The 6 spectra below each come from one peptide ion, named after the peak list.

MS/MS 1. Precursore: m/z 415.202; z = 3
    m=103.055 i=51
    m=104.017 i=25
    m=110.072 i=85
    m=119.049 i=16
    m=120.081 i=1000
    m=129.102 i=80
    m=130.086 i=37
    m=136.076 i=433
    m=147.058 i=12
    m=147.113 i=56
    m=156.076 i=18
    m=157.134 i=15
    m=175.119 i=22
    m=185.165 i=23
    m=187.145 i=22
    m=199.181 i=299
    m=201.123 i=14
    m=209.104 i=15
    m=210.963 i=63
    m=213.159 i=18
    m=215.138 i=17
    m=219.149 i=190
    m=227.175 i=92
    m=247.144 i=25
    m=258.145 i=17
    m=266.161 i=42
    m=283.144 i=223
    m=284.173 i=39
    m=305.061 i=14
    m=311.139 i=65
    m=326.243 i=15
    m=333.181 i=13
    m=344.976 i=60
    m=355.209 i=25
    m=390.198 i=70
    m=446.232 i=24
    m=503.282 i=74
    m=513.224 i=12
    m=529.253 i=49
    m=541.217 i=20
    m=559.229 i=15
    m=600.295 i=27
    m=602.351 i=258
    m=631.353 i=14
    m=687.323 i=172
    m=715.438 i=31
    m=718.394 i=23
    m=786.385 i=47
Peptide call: FYFVSAC[+71.0371]AHK (fairly confident)
From protein: 4-deoxy-L-threo-5-hexosulose-uronate ketol-isomerase (kduI, P50843); Observed mass: 1242.584 Da
Ions assigned:
    m=103.055 i=51 "?"
    m=104.017 i=25 "?"
    m=110.072 i=85 "immonium H"
    m=119.049 i=16 "?"
    m=120.081 i=1000 "immonium F"
    m=129.102 i=80 "y1-H2O"
    m=130.086 i=37 "y1-NH3"
    m=136.076 i=433 "immonium Y"
    m=147.058 i=12 "?"
    m=147.113 i=56 "y1"
    m=156.076 i=18 "?"
    m=157.134 i=15 "?"
    m=175.119 i=22 "?"
    m=185.165 i=23 "?"
    m=187.145 i=22 "?"
    m=199.181 i=299 "?"
    m=201.123 i=14 "?"
    m=209.104 i=15 "int(AH)"
    m=210.963 i=63 "?"
    m=213.159 i=18 "?"
    m=215.138 i=17 "?"
    m=219.149 i=190 "int(FV-CO)"
    m=227.175 i=92 "?"
    m=247.144 i=25 "int(FV)"
    m=258.145 i=17 "int(VSA)"
    m=266.161 i=42 "y2-H2O"
    m=283.144 i=223 "a2"
    m=284.173 i=39 "y2"
    m=305.061 i=14 "?"
    m=311.139 i=65 "b2"
    m=326.243 i=15 "?"
    m=333.181 i=13 "?"
    m=344.976 i=60 "?"
    m=355.209 i=25 "y3"
    m=390.198 i=70 "?"
    m=446.232 i=24 "?"
    m=503.282 i=74 "?"
    m=513.224 i=12 "?"
    m=529.253 i=49 "y4"
    m=541.217 i=20 "?"
    m=559.229 i=15 "?"
    m=600.295 i=27 "y5"
    m=602.351 i=258 "?"
    m=631.353 i=14 "?"
    m=687.323 i=172 "y6"
    m=715.438 i=31 "?"
    m=718.394 i=23 "?"
    m=786.385 i=47 "y7"

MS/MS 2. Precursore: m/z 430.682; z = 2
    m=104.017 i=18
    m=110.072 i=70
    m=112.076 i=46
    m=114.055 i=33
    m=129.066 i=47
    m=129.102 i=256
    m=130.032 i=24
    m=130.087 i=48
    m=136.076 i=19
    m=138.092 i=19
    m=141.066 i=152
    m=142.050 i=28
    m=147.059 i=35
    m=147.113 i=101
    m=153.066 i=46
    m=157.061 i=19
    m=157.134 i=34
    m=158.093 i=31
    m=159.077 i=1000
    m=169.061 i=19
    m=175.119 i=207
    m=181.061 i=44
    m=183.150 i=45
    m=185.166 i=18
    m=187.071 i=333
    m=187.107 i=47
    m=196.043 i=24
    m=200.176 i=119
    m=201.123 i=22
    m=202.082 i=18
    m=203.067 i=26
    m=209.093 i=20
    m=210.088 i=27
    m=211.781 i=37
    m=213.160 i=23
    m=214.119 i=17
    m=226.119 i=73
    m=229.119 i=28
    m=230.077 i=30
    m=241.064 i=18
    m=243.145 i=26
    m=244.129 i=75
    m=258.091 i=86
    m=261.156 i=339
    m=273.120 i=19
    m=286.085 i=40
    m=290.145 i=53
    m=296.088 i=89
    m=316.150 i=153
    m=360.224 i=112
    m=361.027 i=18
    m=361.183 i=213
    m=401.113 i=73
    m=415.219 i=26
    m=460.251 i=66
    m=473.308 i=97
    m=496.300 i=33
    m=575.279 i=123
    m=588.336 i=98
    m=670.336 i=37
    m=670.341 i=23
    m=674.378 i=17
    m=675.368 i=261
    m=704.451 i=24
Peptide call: [-17.0265]-QC[+71.0371]DVADR (fairly confident)
From protein: Uncharacterized oxidoreductase DltE (dltE, P39577); Observed mass: 859.349 Da
Ions assigned:
    m=104.017 i=18 "?"
    m=110.072 i=70 "?"
    m=112.076 i=46 "?"
    m=114.055 i=33 "?"
    m=129.066 i=47 "?"
    m=129.102 i=256 "?"
    m=130.032 i=24 "?"
    m=130.087 i=48 "?"
    m=136.076 i=19 "?"
    m=138.092 i=19 "?"
    m=141.066 i=152 "?"
    m=142.050 i=28 "?"
    m=147.059 i=35 "?"
    m=147.113 i=101 "?"
    m=153.066 i=46 "?"
    m=157.061 i=19 "?"
    m=157.134 i=34 "?"
    m=158.093 i=31 "y1-NH3"
    m=159.077 i=1000 "?"
    m=169.061 i=19 "?"
    m=175.119 i=207 "y1"
    m=181.061 i=44 "?"
    m=183.150 i=45 "?"
    m=185.166 i=18 "?"
    m=187.071 i=333 "?"
    m=187.107 i=47 "?"
    m=196.043 i=24 "?"
    m=200.176 i=119 "?"
    m=201.123 i=22 "?"
    m=202.082 i=18 "?"
    m=203.067 i=26 "?"
    m=209.093 i=20 "?"
    m=210.088 i=27 "?"
    m=211.781 i=37 "?"
    m=213.160 i=23 "?"
    m=214.119 i=17 "?"
    m=226.119 i=73 "?"
    m=229.119 i=28 "?"
    m=230.077 i=30 "?"
    m=241.064 i=18 "?"
    m=243.145 i=26 "?"
    m=244.129 i=75 "?"
    m=258.091 i=86 "a2"
    m=261.156 i=339 "?"
    m=273.120 i=19 "y2-NH3"
    m=286.085 i=40 "b2"
    m=290.145 i=53 "y2"
    m=296.088 i=89 "?"
    m=316.150 i=153 "?"
    m=360.224 i=112 "?"
    m=361.027 i=18 "?"
    m=361.183 i=213 "y3"
    m=401.113 i=73 "b3"
    m=415.219 i=26 "?"
    m=460.251 i=66 "y4"
    m=473.308 i=97 "?"
    m=496.300 i=33 "?"
    m=575.279 i=123 "y5"
    m=588.336 i=98 "?"
    m=670.336 i=37 "?"
    m=670.341 i=23 "?"
    m=674.378 i=17 "?"
    m=675.368 i=261 "?"
    m=704.451 i=24 "?"

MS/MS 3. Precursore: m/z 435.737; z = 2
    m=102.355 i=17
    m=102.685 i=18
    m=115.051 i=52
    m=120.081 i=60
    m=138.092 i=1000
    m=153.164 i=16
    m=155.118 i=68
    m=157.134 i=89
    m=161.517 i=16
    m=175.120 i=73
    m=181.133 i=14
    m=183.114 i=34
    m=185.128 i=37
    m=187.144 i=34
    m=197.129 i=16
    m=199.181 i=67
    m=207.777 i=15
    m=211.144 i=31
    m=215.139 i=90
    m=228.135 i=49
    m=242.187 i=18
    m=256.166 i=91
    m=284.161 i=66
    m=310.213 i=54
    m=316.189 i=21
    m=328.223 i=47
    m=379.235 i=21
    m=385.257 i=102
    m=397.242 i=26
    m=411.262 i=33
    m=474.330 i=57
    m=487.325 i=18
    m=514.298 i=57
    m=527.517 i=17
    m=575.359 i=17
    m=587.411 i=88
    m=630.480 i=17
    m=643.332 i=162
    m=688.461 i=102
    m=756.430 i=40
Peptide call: NLELPER (fairly confident)
Mods: none; Monoisotopic mass: 869.4607 Da; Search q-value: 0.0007; From protein: Uncharacterized protein (P5658_25940, A0AC62A141); Observed mass: 869.459 Da
Ions assigned:
    m=102.355 i=17 "?"
    m=102.685 i=18 "?"
    m=115.051 i=52 "?"
    m=120.081 i=60 "?"
    m=138.092 i=1000 "?"
    m=153.164 i=16 "?"
    m=155.118 i=68 "?"
    m=157.134 i=89 "?"
    m=161.517 i=16 "?"
    m=175.120 i=73 "y1"
    m=181.133 i=14 "?"
    m=183.114 i=34 "?"
    m=185.128 i=37 "?"
    m=187.144 i=34 "?"
    m=197.129 i=16 "?"
    m=199.181 i=67 "?"
    m=207.777 i=15 "?"
    m=211.144 i=31 "?"
    m=215.139 i=90 "?"
    m=228.135 i=49 "b2"
    m=242.187 i=18 "?"
    m=256.166 i=91 "?"
    m=284.161 i=66 "?"
    m=310.213 i=54 "?"
    m=316.189 i=21 "?"
    m=328.223 i=47 "?"
    m=379.235 i=21 "?"
    m=385.257 i=102 "?"
    m=397.242 i=26 "?"
    m=411.262 i=33 "?"
    m=474.330 i=57 "?"
    m=487.325 i=18 "?"
    m=514.298 i=57 "y4"
    m=527.517 i=17 "?"
    m=575.359 i=17 "?"
    m=587.411 i=88 "?"
    m=630.480 i=17 "?"
    m=643.332 i=162 "?"
    m=688.461 i=102 "?"
    m=756.430 i=40 "y6"

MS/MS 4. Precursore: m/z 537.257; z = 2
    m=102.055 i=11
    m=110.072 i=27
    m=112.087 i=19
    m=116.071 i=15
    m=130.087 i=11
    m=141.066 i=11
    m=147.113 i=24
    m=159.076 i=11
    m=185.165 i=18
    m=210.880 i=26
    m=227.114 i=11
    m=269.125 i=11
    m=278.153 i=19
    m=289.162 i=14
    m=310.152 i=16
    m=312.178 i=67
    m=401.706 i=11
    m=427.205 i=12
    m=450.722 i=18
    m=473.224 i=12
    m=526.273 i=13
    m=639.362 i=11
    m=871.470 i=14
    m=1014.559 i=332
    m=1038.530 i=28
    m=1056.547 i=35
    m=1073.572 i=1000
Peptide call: ASEM(+15.99)IVDHR (fairly confident)
Mods: oxidation on M4; Monoisotopic mass: 1072.4971 Da; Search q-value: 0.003; From protein: UPF0358 protein YlaN (ylaN, O07638); Observed mass: 1072.499 Da
Ions assigned:
    m=102.055 i=11 "immonium E"
    m=110.072 i=27 "immonium H"
    m=112.087 i=19 "immonium R-NH3"
    m=116.071 i=15 "?"
    m=130.087 i=11 "?"
    m=141.066 i=11 "b2-H2O"
    m=147.113 i=24 "?"
    m=159.076 i=11 "b2"
    m=185.165 i=18 "?"
    m=210.880 i=26 "?"
    m=227.114 i=11 "?"
    m=269.125 i=11 "?"
    m=278.153 i=19 "?"
    m=289.162 i=14 "?"
    m=310.152 i=16 "?"
    m=312.178 i=67 "y2"
    m=401.706 i=11 "?"
    m=427.205 i=12 "y3"
    m=450.722 i=18 "?"
    m=473.224 i=12 "?"
    m=526.273 i=13 "y4"
    m=639.362 i=11 "y5"
    m=871.470 i=14 "?"
    m=1014.559 i=332 "?"
    m=1038.530 i=28 "?"
    m=1056.547 i=35 "?"
    m=1073.572 i=1000 "?"

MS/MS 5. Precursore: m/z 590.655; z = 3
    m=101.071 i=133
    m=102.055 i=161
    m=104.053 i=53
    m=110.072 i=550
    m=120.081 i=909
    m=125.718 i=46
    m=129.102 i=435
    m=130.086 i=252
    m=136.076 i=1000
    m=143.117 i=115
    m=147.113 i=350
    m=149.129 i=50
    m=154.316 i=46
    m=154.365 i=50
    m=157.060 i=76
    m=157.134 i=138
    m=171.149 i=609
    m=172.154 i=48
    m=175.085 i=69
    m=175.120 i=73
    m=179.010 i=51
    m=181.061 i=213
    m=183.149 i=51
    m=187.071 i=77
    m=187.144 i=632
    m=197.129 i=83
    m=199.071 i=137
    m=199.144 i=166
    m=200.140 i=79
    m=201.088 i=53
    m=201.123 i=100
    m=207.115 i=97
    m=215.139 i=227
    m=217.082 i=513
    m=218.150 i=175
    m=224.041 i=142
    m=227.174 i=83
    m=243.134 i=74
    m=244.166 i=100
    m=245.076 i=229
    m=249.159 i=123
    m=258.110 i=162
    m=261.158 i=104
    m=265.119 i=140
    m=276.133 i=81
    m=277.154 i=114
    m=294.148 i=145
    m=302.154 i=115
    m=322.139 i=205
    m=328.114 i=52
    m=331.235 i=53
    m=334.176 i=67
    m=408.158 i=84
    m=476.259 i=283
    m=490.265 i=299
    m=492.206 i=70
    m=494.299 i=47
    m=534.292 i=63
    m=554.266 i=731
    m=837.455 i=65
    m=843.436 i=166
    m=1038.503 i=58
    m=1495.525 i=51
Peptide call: VVTGYLVNSGLLPYM(+15.99)K (fairly confident)
Mods: oxidation on M15; Monoisotopic mass: 1768.9433 Da; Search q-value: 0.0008; From protein: Aconitate hydratase A (citB, P09339); Observed mass: 1768.943 Da
Ions assigned:
    m=101.071 i=133 "?"
    m=102.055 i=161 "?"
    m=104.053 i=53 "immonium M"
    m=110.072 i=550 "?"
    m=120.081 i=909 "?"
    m=125.718 i=46 "?"
    m=129.102 i=435 "y1-H2O"
    m=130.086 i=252 "y1-NH3"
    m=136.076 i=1000 "immonium Y"
    m=143.117 i=115 "?"
    m=147.113 i=350 "y1"
    m=149.129 i=50 "?"
    m=154.316 i=46 "?"
    m=154.365 i=50 "?"
    m=157.060 i=76 "?"
    m=157.134 i=138 "?"
    m=171.149 i=609 "a2"
    m=172.154 i=48 "a2 13C"
    m=175.085 i=69 "?"
    m=175.120 i=73 "?"
    m=179.010 i=51 "?"
    m=181.061 i=213 "?"
    m=183.149 i=51 "?"
    m=187.071 i=77 "?"
    m=187.144 i=632 "?"
    m=197.129 i=83 "?"
    m=199.071 i=137 "?"
    m=199.144 i=166 "b2"
    m=200.140 i=79 "?"
    m=201.088 i=53 "?"
    m=201.123 i=100 "?"
    m=207.115 i=97 "?"
    m=215.139 i=227 "?"
    m=217.082 i=513 "?"
    m=218.150 i=175 "?"
    m=224.041 i=142 "?"
    m=227.174 i=83 "?"
    m=243.134 i=74 "?"
    m=244.166 i=100 "?"
    m=245.076 i=229 "?"
    m=249.159 i=123 "?"
    m=258.110 i=162 "?"
    m=261.158 i=104 "?"
    m=265.119 i=140 "?"
    m=276.133 i=81 "?"
    m=277.154 i=114 "?"
    m=294.148 i=145 "y2"
    m=302.154 i=115 "?"
    m=322.139 i=205 "int(TGY)"
    m=328.114 i=52 "?"
    m=331.235 i=53 "?"
    m=334.176 i=67 "y5++"
    m=408.158 i=84 "int(PYM(+15.99))"
    m=476.259 i=283 "?"
    m=490.265 i=299 "y4-CH4SO"
    m=492.206 i=70 "?"
    m=494.299 i=47 "?"
    m=534.292 i=63 "?"
    m=554.266 i=731 "y4"
    m=837.455 i=65 "y7"
    m=843.436 i=166 "?"
    m=1038.503 i=58 "?"
    m=1495.525 i=51 "?"

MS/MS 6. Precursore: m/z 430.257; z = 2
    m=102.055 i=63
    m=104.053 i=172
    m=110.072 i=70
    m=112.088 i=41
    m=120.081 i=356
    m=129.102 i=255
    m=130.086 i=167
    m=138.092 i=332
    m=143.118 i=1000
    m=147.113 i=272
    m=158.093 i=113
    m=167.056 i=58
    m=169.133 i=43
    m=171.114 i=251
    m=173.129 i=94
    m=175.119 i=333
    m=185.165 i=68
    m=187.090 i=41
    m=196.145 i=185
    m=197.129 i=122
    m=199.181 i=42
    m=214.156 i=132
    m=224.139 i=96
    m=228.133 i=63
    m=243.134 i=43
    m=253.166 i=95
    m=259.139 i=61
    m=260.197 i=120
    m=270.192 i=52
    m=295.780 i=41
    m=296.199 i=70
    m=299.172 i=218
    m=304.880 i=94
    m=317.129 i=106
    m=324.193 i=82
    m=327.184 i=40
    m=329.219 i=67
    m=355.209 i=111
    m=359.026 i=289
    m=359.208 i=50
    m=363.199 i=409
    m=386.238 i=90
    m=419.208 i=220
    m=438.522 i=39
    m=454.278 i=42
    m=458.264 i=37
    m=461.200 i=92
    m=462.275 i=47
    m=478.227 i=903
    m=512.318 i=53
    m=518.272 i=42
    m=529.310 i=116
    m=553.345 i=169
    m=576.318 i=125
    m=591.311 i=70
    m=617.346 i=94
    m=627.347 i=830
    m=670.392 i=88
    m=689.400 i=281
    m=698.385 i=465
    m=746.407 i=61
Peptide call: AVINAMIK (confident)
Mods: none; Monoisotopic mass: 858.4997 Da; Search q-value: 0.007; From protein: GTP cyclohydrolase 1 type 2 homolog (yqfO, P54472); Observed mass: 858.499 Da
Ions assigned:
    m=102.055 i=63 "?"
    m=104.053 i=172 "immonium M"
    m=110.072 i=70 "?"
    m=112.088 i=41 "?"
    m=120.081 i=356 "?"
    m=129.102 i=255 "y1-H2O"
    m=130.086 i=167 "y1-NH3"
    m=138.092 i=332 "?"
    m=143.118 i=1000 "a2"
    m=147.113 i=272 "y1"
    m=158.093 i=113 "?"
    m=167.056 i=58 "?"
    m=169.133 i=43 "?"
    m=171.114 i=251 "b2"
    m=173.129 i=94 "?"
    m=175.119 i=333 "?"
    m=185.165 i=68 "?"
    m=187.090 i=41 "?"
    m=196.145 i=185 "?"
    m=197.129 i=122 "?"
    m=199.181 i=42 "?"
    m=214.156 i=132 "?"
    m=224.139 i=96 "?"
    m=228.133 i=63 "?"
    m=243.134 i=43 "?"
    m=253.166 i=95 "?"
    m=259.139 i=61 "?"
    m=260.197 i=120 "y2"
    m=270.192 i=52 "?"
    m=295.780 i=41 "?"
    m=296.199 i=70 "?"
    m=299.172 i=218 "int(INA)"
    m=304.880 i=94 "?"
    m=317.129 i=106 "int(NAM)"
    m=324.193 i=82 "?"
    m=327.184 i=40 "?"
    m=329.219 i=67 "?"
    m=355.209 i=111 "?"
    m=359.026 i=289 "?"
    m=359.208 i=50 "?"
    m=363.199 i=409 "?"
    m=386.238 i=90 "?"
    m=419.208 i=220 "?"
    m=438.522 i=39 "?"
    m=454.278 i=42 "?"
    m=458.264 i=37 "?"
    m=461.200 i=92 "?"
    m=462.275 i=47 "y4"
    m=478.227 i=903 "?"
    m=512.318 i=53 "?"
    m=518.272 i=42 "?"
    m=529.310 i=116 "?"
    m=553.345 i=169 "?"
    m=576.318 i=125 "y5"
    m=591.311 i=70 "?"
    m=617.346 i=94 "?"
    m=627.347 i=830 "?"
    m=670.392 i=88 "?"
    m=689.400 i=281 "y6"
    m=698.385 i=465 "?"
    m=746.407 i=61 "?"

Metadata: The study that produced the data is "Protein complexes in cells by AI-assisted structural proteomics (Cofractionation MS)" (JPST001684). The biological material was derived from Bacillus subtilis subsp. subtilis str. 168. The peptides come from proteins digested with trypsin. Spectra were acquired on Q Exactive.